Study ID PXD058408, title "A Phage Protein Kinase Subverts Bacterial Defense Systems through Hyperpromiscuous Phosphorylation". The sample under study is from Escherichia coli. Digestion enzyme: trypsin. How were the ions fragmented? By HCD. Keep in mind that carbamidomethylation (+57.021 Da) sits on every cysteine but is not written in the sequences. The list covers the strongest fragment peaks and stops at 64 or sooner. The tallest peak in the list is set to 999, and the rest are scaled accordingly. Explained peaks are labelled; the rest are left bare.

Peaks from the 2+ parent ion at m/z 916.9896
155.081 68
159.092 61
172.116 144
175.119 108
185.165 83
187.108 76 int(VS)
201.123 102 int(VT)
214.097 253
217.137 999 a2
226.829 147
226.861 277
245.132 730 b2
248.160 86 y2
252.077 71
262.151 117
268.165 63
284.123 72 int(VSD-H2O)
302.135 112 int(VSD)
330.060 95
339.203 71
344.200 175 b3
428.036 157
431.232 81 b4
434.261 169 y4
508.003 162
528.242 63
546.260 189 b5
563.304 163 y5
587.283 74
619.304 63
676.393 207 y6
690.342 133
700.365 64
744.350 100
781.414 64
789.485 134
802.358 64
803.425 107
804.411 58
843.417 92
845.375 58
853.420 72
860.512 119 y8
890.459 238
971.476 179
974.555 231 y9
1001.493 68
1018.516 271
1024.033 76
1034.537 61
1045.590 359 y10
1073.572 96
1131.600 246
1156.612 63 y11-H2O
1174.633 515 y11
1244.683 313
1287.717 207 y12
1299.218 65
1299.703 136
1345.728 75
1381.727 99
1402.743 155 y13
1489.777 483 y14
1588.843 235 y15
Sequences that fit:
1. MIVSDIEANALLESVTK [confident, 99%]
Formula: C79H137N19O28S
Theoretical neutral mass: 1831.9601 Da
Error: +2.5 ppm
Matched intensity: 53%
Bond coverage: 12 of 16
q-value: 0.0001
Observed mass: 1831.965 Da
Order not fixed by the main ion series: M1-I2, A10-L11, S14-V15, T16-K17